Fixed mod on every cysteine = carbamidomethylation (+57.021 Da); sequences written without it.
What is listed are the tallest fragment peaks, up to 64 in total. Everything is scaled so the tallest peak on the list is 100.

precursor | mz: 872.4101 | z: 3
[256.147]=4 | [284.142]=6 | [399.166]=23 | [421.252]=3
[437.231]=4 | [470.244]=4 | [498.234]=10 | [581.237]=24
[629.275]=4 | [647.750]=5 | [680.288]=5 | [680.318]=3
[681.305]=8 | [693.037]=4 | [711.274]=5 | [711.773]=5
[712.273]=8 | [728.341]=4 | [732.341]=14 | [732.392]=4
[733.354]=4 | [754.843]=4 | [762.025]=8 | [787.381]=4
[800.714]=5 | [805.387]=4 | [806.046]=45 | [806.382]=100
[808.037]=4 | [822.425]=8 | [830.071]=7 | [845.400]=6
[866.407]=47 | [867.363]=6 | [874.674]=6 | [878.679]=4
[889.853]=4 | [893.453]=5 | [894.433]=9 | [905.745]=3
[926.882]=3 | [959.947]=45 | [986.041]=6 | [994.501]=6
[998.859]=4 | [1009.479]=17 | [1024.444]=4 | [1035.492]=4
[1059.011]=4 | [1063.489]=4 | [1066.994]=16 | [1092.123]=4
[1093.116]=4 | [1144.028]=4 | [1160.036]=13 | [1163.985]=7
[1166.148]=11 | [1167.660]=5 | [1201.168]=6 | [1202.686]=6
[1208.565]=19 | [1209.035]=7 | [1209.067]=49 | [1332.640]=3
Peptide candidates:
  QAPWDVMVDLFFYRDPEETEK [fairly high, 90%]
Modifications: none; Calculated mass: 2614.2050 Da; Intensity explained: 65%
Peak identities: int(PWD) (399.166) | int(PWDV) (498.234) | b5-NH3 (581.237) | int(PWDVM) (629.275) | int(PWDVMV) (728.341) | y6 (732.341) | y12++ (787.381) | y19+++ (806.046) | y19+++ isotope (806.382) | prec-H2O+++ (866.407) | y14++ (894.433) | y15++ (959.947) | y16++ (1009.479) | y17++ (1066.994) | y18++ (1160.036) | y19++ (1208.565) | y19++ isotope (1209.067)

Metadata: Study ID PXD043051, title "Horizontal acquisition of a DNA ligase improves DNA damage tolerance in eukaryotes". The origin of the sample is Adineta vaga. Proteolytic enzyme: trypsin. Instrument: timsTOF Pro.